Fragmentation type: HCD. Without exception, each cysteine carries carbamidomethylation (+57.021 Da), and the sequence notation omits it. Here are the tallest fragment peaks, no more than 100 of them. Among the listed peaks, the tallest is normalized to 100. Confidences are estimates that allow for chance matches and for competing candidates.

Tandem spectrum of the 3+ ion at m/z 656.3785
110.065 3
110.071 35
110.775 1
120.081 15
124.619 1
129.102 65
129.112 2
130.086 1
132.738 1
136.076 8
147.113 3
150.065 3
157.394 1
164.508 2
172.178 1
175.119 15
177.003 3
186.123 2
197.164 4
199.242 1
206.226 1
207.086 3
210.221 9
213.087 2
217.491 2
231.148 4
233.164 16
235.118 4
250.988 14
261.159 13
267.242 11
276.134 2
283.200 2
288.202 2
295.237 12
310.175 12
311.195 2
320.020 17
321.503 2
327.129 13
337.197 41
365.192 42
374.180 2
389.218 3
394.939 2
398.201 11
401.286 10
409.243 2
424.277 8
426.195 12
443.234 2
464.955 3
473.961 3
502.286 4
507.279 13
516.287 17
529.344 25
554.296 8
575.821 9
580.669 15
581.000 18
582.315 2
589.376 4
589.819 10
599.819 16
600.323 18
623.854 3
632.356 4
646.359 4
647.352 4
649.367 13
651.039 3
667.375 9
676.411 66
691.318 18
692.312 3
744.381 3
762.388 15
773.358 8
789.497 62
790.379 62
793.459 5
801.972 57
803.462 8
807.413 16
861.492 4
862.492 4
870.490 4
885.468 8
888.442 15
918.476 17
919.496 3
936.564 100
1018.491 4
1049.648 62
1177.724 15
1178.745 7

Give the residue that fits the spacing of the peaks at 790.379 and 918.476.
The residue matching the gap of 128.097 is lysine (K), residue mass 128.095.

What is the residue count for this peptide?
The peptide has 17 residues.

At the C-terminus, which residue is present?
Arginine, symbol R.

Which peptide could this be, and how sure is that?
GGLHPDNVKLFLFQLLR
Probability: 99%
Also possible: n/a

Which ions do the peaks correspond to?
936.564 = y7 | 676.411 = y5 | 790.379 = b8 | 789.497 = y6 | 1049.648 = y8 | 801.972 = y13(2+) | 365.192 = b4 | 337.197 = a4 | 110.071 = imm(H) | 529.344 = y4 | 581.000 = y14(3+)+i | 691.318 = b7 | 516.287 = b10(2+) | 918.476 = b9 | 233.164 = LF-CO internal | 175.119 = y1 | 580.669 = y14(3+) | 120.081 = imm(F) | 762.388 = a8 | 327.129 = PDN internal | 261.159 = LF internal | 507.279 = b10-H2O(2+) | 426.195 = PDNV internal | 589.819 = b11(2+) | 401.286 = y3 | 667.375 = PDNVKL internal | 773.358 = b8-NH3 | 793.459 = y13-NH3(2+) | 235.118 = HP internal | 646.359 = b12(2+) | 870.490 = y14(2+) | 589.376 = y9(2+) | 861.492 = y14-H2O(2+) | 389.218 = LFQ internal | 129.112 = imm(R) | 276.134 = FQ internal | 288.202 = y2 | 213.087 = PD internal